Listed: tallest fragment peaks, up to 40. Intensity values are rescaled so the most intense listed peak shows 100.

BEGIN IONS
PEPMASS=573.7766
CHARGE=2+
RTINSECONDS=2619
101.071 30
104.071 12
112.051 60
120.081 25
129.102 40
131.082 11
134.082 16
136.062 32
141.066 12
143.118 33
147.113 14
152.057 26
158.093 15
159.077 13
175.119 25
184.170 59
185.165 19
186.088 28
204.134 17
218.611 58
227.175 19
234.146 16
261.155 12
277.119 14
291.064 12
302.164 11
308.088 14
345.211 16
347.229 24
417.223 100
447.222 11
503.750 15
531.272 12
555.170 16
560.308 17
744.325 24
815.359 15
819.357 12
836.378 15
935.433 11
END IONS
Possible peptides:
- NPVM[+15.9949]ELNE[+57.0215]K - 40%
- something unlisted - 60%
Observed mass: 1145.539 Da
Ions assigned:
m/z 147.113: y1+
m/z 447.222: y3+
m/z 560.308: y4+
m/z 836.378: y6+
m/z 935.433: y7+
m/z 129.102: y1-H2O+
m/z 819.357: y6-NH3+

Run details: This one is from Homo sapiens. Recorded for this sample: material: CD4+ T helper cells (TH0 culture); treatment: UV crosslinking; extract: oligo-dT RNA interactome capture eluate, RNase treated. Digestion was done with trypsin. Instrument: Q Exactive HF, HCD.